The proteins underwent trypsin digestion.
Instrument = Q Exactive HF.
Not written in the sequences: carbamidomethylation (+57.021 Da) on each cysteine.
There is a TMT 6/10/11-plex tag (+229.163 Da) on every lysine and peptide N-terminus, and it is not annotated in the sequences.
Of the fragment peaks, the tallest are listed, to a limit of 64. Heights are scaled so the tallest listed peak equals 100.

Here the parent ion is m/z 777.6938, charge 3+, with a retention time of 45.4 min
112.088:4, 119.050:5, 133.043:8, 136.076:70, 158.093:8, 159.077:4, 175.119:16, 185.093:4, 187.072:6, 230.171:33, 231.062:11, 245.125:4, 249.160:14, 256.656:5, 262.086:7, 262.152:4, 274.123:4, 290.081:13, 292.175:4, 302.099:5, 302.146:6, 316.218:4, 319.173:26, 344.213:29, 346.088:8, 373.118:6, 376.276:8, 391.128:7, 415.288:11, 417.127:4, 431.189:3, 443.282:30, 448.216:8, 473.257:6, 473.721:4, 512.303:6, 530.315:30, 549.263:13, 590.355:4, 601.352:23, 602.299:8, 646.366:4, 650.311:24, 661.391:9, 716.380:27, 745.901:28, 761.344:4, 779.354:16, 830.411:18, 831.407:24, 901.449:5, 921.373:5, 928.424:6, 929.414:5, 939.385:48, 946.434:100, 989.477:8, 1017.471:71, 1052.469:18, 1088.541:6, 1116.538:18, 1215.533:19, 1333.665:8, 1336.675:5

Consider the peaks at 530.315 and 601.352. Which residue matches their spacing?
A difference of 71.037 is observed; it matches alanine (A), residue mass 71.037.

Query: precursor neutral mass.
By the relation M = (m/z − 1.00728) × 3, M is 2330.060 Da.

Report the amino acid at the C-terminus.
Arginine, written R.

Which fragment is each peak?
| m/z | ion |
|---|---|
| 175.119 | y1 |
| 262.152 | y2 |
| 319.173 | y3 |
| 448.216 | y4 |
| 549.263 | y5 |
| 650.311 | y6 |
| 779.354 | y7 |
| 939.385 | y8 |
| 1052.469 | y9 |
| 1215.533 | y10 |
| 344.213 | b1 |
| 443.282 | b2 |
| 530.315 | b3 |
| 601.352 | b4 |
| 716.380 | b5 |
| 831.407 | b6 |
| 946.434 | b7 |
| 1017.471 | b8 |
| 1116.538 | b9 |
| 158.093 | y1-NH3 |
| 245.125 | y2-NH3 |
| 302.146 | y3-NH3 |
| 431.189 | y4-NH3 |
| 761.344 | y7-H2O |
| 921.373 | y8-H2O |
| 512.303 | b3-H2O |
| 928.424 | b7-H2O |
| 929.414 | b7-NH3 |
| 316.218 | a1 |
| 415.288 | a2 |
| 989.477 | a8 |
| 1088.541 | a9 |
| 159.077 | int SA |
| 187.072 | int AD |
| 231.062 | int DD |
| 262.086 | int CE-CO |
| 274.123 | int IC |
| 290.081 | int CE |
| 302.099 | int ADD |
| 346.088 | int DDD |
| 373.118 | int CET-H2O |
| 391.128 | int CET |
| 417.127 | int ADDD |
| 112.088 | immonium R-NH3 |
| 133.043 | immonium C(cam) |
| 136.076 | immonium Y |
| 230.171 | whole tag |

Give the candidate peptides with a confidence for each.
NVSADDDAVYICETTEGSR
Estimated probability: 99%